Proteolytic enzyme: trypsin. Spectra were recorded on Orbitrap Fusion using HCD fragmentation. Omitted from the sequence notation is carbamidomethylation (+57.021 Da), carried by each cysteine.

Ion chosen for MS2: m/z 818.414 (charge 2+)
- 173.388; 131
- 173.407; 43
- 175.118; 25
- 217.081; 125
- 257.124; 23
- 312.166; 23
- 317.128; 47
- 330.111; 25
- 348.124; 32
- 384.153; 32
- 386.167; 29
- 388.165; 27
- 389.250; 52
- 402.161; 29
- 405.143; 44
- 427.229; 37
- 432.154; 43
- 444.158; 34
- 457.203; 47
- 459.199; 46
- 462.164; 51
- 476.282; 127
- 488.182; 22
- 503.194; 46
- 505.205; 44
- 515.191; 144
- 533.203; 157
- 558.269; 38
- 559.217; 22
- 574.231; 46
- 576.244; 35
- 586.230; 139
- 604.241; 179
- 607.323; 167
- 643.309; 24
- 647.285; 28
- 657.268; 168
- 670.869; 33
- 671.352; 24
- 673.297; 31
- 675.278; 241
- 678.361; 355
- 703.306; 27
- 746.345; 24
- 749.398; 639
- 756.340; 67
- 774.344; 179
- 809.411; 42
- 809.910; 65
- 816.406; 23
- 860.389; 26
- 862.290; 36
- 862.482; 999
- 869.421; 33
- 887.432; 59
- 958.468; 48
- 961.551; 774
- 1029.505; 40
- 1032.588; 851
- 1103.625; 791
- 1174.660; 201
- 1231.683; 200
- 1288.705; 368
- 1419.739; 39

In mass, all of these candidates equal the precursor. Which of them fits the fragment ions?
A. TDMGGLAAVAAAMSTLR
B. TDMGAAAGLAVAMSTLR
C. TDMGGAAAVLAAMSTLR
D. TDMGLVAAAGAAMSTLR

Select C (TDMGGAAAVLAAMSTLR).

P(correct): 99%
Fragment annotation:
- 862.482: y(8)
- 1032.588: y(10)
- 1103.625: y(11)
- 961.551: y(9)
- 749.398: y(7)
- 1288.705: y(14)
- 678.361: y(6)
- 675.278: b(8)
- 1174.660: y(12)
- 1231.683: y(13)
- 774.344: b(9)
- 604.241: b(7)
- 657.268: b(8)-H2O
- 607.323: y(5)
- 533.203: b(6)
- 515.191: b(6)-H2O
- 586.230: b(7)-H2O
- 476.282: y(4)
- 217.081: b(2)
- 756.340: b(9)-H2O
- 809.910: p-H2O 2+ isotope
- 887.432: b(10)
- 389.250: y(3)
- 462.164: b(5)
- 958.468: b(11)
- 317.128: internal MGGA
- 405.143: b(4)
- 505.205: a(6)
- 809.411: p-H2O 2+
- 1029.505: b(12)
- 1419.739: y(15)
- 576.244: a(7)
- 444.158: b(5)-H2O
- 869.421: b(10)-H2O
- 348.124: b(3)
- 647.285: a(8)
- 330.111: b(3)-H2O
- 175.118: y(1)
- 257.124: internal GGAA